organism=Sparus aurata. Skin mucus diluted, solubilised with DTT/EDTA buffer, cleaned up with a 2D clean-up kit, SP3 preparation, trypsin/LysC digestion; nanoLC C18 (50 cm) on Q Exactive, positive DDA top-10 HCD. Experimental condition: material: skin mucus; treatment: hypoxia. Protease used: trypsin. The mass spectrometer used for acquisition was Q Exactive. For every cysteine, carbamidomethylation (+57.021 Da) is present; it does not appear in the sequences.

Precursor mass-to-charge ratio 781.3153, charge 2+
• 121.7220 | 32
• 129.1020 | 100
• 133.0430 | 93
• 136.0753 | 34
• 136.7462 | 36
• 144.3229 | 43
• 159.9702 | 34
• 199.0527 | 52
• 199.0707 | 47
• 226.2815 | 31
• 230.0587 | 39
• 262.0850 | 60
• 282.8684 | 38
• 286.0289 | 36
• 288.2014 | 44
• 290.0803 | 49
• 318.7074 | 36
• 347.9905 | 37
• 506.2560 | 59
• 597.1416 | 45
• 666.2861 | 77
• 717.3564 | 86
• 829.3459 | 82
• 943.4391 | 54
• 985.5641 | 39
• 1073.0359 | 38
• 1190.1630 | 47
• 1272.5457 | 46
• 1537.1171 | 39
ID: CESENLYCSTGNK
Est. probability: 90%
Modifications: only the fixed ones | Chemical formula: C61H96N18O26S2 | Calculated mass: 1560.6185 Da | Precursor error: -1.5 ppm | Share of listed intensity explained: 41% | Bond coverage: 4 of 12 | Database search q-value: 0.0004 | From protein: trypsin (si:ch211-212d10.1, A0A671UG77) | Position in protein: 226-238 | Protein's organism: Sparus aurata | Stretches of unproven order: C1-E2, S3-L6, S9-K13
Fragment assignments: 506.2560 y5, 666.2861 y6, 829.3459 y7, 1272.5457 y11, 290.0803 b2, 129.1020 y1-H2O, 133.0430 a1, 262.0850 a2, 136.0753 immonium Y